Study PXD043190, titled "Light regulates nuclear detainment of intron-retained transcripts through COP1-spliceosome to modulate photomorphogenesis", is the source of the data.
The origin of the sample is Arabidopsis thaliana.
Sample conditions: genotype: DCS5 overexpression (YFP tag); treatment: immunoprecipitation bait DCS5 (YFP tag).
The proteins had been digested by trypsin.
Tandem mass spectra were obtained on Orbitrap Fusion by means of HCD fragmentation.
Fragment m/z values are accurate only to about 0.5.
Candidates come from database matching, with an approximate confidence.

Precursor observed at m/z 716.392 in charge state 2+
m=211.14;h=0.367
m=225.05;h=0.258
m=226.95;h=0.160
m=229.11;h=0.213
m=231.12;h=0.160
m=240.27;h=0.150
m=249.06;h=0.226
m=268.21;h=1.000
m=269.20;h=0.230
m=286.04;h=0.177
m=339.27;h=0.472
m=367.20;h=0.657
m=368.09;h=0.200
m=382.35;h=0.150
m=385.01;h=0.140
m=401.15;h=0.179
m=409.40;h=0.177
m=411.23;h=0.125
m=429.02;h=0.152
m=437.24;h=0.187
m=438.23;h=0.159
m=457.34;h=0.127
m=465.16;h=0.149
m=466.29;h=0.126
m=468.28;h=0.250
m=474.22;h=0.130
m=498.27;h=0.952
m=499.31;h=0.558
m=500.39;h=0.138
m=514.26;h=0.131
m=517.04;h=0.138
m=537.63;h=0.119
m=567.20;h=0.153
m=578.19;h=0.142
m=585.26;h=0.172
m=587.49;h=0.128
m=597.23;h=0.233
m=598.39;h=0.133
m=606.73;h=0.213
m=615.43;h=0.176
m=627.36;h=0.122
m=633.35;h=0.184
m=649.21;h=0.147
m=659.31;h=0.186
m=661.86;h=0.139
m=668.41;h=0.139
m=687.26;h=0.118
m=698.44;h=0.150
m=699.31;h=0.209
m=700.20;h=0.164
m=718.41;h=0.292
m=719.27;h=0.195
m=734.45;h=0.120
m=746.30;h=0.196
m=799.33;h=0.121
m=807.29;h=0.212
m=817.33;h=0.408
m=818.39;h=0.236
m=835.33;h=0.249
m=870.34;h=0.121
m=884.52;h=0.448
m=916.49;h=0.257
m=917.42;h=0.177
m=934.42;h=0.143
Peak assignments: 231.12 is y2 or b2-H2O, 249.06 is b2, 401.15 is y4, 465.16 is b4, 498.27 is y5, 578.19 is b5, 597.23 is y6, 649.21 is b6, 817.33 is b8-H2O, 818.39 is b8-H2O M+1, 835.33 is b8, 916.49 is b9-H2O, 917.42 is b9-H2O M+1, 934.42 is b9
Proposed peptides:
1. TM[Oxidation]TDLASVVPIGVL (0.99)
PTMs: oxidation on M2
Calculated mass: 1430.7691 Da
Explained intensity: 25%
Cleavages seen: 7 of 13
Observed mass: 1430.769 Da
Termini: one end was not made by the enzyme